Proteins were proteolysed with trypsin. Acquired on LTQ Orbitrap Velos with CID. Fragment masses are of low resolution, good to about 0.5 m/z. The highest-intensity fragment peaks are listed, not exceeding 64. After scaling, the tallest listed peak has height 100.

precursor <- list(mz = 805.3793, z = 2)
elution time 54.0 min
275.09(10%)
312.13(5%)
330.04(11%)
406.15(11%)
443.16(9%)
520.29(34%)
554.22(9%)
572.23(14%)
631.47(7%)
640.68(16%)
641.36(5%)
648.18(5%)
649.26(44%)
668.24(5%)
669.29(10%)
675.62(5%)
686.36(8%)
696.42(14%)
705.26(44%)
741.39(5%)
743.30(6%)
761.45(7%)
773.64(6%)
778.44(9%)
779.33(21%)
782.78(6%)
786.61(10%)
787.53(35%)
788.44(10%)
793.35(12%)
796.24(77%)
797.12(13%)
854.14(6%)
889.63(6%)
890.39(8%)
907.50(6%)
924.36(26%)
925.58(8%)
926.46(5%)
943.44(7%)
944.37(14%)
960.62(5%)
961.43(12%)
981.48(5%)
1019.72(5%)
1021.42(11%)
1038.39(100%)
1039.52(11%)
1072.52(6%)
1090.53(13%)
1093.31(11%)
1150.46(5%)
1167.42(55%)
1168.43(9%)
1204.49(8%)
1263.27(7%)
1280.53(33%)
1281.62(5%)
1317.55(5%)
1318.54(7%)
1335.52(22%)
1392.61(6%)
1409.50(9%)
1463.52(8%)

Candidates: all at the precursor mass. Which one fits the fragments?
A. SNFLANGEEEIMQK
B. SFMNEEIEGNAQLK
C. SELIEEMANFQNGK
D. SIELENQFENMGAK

Choose D, SIELENQFENMGAK. Per candidate, the matched b and y ions number 9 for A, 2 for B, 10 for C and 23 for D.

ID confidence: high, 99%
Ions assigned: 275.09 = y3; 312.13 = b3-18; 330.04 = b3; 406.15 = y4; 443.16 = b4; 520.29 = y5; 554.22 = b5-18; 572.23 = b5; 640.68 = y11^2; 649.26 = y6; 668.24 = b6-18; 669.29 = b6-17; 686.36 = b6; 696.42 = y12-18^2; 705.26 = y12^2; 779.33 = y7-17; 924.36 = y8; 943.44 = b8-18; 944.37 = b8-17; 961.43 = b8; 1021.42 = y9-17; 1038.39 = y9; 1039.52 = y9 M+1; 1072.52 = b9-18; 1090.53 = b9; 1150.46 = y10-17; 1167.42 = y10; 1168.43 = y10 M+1; 1204.49 = b10; 1280.53 = y11; 1281.62 = y11 M+1; 1317.55 = b11-18; 1318.54 = b11-17; 1335.52 = b11; 1409.50 = y12; 1463.52 = b13